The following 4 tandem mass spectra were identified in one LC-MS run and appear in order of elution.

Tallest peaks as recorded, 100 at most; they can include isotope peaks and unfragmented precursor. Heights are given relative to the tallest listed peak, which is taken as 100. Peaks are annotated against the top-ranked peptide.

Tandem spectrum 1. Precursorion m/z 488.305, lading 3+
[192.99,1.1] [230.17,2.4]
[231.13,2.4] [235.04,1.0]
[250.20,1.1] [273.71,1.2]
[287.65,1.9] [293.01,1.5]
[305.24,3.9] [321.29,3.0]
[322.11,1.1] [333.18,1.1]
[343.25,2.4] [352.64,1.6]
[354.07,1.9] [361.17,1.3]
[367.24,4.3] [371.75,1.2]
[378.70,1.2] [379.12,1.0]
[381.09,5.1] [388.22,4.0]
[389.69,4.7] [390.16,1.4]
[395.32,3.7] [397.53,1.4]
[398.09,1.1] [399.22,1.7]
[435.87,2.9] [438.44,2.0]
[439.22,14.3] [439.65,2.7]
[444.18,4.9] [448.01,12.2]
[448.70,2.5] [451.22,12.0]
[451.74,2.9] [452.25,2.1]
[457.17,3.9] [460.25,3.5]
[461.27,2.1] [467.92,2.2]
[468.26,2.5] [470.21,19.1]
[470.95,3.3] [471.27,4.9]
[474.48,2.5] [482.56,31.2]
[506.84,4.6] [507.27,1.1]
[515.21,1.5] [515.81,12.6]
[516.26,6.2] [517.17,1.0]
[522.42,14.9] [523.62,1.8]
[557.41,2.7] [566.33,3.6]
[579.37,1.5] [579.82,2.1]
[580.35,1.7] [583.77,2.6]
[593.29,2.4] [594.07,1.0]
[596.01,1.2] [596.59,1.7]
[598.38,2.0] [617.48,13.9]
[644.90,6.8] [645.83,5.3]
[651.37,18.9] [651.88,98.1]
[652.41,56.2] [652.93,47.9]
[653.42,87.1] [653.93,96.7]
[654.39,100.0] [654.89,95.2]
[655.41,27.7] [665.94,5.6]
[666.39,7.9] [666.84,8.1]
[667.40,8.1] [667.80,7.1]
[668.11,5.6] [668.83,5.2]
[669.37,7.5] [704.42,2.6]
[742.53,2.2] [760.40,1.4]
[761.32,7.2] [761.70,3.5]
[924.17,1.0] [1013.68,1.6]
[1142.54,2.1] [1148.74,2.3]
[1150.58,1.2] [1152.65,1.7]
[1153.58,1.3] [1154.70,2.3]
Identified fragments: 451.22 y1 | 522.42 y2 | 742.53 y4 | 506.84 b6^2 | 667.40 y3-H2O | 557.41 b2-NH3 | 704.42 b3-NH3 | 482.56 prec-H2O^3
Peptide matches:
* [TMTpro]-RLFGYAK[TMTpro]: 90%
Formula: C57[13C]14H113N13[15N]4O15
Calculated monoisotopic mass: 1461.8953 Da
Cleavages seen: 3 of 6
Residues whose order the peaks leave open: R1-F3, G4-Y5

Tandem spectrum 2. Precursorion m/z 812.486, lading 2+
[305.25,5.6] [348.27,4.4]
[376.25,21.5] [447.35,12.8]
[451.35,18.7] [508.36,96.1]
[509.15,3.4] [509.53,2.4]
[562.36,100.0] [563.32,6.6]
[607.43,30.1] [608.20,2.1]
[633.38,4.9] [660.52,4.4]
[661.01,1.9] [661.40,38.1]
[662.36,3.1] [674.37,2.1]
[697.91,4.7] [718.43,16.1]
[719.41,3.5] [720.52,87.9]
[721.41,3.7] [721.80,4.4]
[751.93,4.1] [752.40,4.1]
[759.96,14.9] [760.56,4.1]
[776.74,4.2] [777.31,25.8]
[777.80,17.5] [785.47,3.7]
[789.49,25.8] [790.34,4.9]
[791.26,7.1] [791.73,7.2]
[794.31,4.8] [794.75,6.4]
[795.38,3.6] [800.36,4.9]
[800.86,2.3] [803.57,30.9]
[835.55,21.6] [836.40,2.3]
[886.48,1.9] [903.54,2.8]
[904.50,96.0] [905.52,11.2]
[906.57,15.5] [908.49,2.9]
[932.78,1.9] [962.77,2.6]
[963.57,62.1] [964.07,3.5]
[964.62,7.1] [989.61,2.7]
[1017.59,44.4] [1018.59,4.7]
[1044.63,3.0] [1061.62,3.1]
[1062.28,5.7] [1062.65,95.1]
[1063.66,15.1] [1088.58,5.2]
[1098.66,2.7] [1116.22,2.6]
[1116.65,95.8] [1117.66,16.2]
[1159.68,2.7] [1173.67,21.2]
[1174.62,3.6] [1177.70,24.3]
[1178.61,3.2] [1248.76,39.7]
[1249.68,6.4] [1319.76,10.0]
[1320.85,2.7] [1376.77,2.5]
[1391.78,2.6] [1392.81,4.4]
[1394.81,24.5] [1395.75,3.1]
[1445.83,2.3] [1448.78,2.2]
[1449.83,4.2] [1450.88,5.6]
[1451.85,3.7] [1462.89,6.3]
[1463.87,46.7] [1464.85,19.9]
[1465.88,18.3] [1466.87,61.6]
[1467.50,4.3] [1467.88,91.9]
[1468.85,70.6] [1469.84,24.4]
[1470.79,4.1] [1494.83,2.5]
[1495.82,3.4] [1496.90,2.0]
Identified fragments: 451.35 y1 | 508.36 y2 | 607.43 y3 | 720.52 y4 | 835.55 y5 | 906.57 y6 | 963.57 y7 | 1062.65 y8 | 1177.70 y9 | 1248.76 y10 | 376.25 b1 | 447.35 b2 | 562.36 b3 | 661.40 b4 | 718.43 b5 | 789.49 b6 | 904.50 b7 | 1017.59 b8 | 1116.65 b9 | 1173.67 b10 | 1044.63 y8-H2O | 1159.68 y9-H2O | 886.48 b7-H2O | 1098.66 b9-H2O | 348.27 a1 | 633.38 a4 | 989.61 a8 | 803.57 prec-H2O^2 | 563.32 b3+i | 662.36 b4+i | 719.41 b5+i | 721.41 y4+i | 790.34 b6+i | 836.40 y5+i | 905.52 b7+i | 1018.59 b8+i | 1063.66 y8+i | 1117.66 b9+i | 1174.62 b10+i | 1178.61 y9+i | 1249.68 y10+i
Peptide matches:
* [TMTpro]-AADVGADLVGK[TMTpro]: 99%
Formula: C59[13C]14H124N14[15N]4O22
Calculated monoisotopic mass: 1622.9489 Da
Cleavages seen: 10 of 10
Residues whose order the peaks leave open: none

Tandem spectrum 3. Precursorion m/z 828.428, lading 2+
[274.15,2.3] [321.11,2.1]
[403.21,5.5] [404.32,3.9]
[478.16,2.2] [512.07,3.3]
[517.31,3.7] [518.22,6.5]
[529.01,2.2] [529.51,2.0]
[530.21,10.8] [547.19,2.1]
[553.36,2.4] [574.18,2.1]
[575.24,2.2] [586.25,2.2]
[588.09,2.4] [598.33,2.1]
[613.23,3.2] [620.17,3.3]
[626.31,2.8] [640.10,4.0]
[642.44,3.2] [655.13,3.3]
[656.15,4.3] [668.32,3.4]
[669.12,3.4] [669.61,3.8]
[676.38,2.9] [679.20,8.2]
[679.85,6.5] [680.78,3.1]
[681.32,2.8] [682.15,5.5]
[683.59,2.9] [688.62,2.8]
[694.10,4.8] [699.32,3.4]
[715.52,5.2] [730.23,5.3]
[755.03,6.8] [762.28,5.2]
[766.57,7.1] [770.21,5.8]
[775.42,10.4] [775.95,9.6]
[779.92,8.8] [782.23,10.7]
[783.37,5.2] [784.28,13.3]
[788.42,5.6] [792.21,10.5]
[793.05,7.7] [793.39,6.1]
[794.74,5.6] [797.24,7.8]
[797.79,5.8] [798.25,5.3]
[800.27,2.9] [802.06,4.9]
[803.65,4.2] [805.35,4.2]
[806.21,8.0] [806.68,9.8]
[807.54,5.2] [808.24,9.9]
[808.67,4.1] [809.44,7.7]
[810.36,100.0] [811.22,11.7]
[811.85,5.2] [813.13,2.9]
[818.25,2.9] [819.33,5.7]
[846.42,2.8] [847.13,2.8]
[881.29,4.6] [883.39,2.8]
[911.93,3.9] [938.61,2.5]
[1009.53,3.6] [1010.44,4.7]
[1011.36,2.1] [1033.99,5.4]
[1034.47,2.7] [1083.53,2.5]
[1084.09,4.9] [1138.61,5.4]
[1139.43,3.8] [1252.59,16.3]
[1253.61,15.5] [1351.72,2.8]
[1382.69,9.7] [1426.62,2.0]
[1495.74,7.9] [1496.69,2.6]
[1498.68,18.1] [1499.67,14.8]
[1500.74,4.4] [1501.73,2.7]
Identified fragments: 274.15 y2 | 403.21 y3 | 518.22 y4 | 1010.44 y8 | 1252.59 y10 | 404.32 b1 | 517.31 b2 | 775.42 b4 | 938.61 b5 | 1009.53 b6 | 1138.61 b7 | 1382.69 b9 | 1011.36 y8+i
Peptide matches:
* [TMTpro]-VLEEYAEDEVR: 90%
Formula: C66[13C]7H115N15[15N]2O26
Calculated monoisotopic mass: 1654.8375 Da
Cleavages seen: 9 of 10
Residues whose order the peaks leave open: V10-R11

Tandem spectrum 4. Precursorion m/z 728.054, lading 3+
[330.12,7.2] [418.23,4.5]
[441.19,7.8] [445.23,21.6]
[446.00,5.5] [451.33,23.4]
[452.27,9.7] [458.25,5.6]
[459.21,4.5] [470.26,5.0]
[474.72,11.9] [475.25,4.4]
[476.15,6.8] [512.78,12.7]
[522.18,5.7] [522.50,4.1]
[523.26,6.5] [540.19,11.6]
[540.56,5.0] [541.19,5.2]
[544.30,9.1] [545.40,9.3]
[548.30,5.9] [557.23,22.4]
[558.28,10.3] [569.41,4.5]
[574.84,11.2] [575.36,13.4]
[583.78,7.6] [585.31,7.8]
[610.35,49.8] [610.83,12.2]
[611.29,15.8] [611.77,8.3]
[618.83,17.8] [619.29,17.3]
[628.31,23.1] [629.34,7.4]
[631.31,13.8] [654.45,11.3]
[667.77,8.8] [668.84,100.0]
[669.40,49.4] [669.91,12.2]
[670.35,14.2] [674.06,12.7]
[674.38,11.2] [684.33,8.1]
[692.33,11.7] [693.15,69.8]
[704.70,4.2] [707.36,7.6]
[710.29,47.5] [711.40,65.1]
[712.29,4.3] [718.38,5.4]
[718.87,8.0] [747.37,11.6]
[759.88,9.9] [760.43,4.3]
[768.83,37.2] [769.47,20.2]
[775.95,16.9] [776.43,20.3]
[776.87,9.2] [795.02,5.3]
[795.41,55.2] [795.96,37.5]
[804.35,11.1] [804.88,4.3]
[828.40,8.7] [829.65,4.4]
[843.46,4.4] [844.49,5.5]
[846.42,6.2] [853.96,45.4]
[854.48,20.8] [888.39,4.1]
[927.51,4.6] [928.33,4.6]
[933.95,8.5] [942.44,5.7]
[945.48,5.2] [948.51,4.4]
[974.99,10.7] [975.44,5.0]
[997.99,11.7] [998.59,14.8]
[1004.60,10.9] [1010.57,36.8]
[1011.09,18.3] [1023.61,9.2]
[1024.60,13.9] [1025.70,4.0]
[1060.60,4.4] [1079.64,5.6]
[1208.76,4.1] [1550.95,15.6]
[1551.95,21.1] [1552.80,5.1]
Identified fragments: 476.15 y5 | 575.36 y6 | 747.37 y8 | 846.42 y9 | 945.48 y10 | 948.51 b6 | 1079.64 b7 | 619.29 b9^2 | 668.84 b10^2 | 718.87 b11^2 | 768.83 b12^2 | 804.35 b13^2 | 853.96 b14^2 | 974.99 b16^2 | 1010.57 b17^2 | 330.12 y4-H2O | 458.25 y5-H2O | 557.23 y6-H2O | 628.31 y7-H2O | 927.51 y10-H2O | 610.35 b9-H2O^2 | 759.88 b12-H2O^2 | 795.41 b13-H2O^2 | 558.28 y6-H2O+i
Peptide matches:
* [TMTpro]-TTVNDLMSAVVTAVQNAGS: 90%
Formula: C85[13C]7H157N23[15N]2O33S
Calculated monoisotopic mass: 2181.1272 Da
Cleavages seen: 10 of 18
Residues whose order the peaks leave open: T1-L6, S8-A9, Q15-N16, G18-S19

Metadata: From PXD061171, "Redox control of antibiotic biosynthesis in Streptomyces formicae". The sample was prepared from Streptomyces formicae. Proteolysis: trypsin. The mass spectrometer used was Orbitrap Eclipse, with CID as the fragmentation method. The fragment scans are low resolution (about ±0.5 m/z).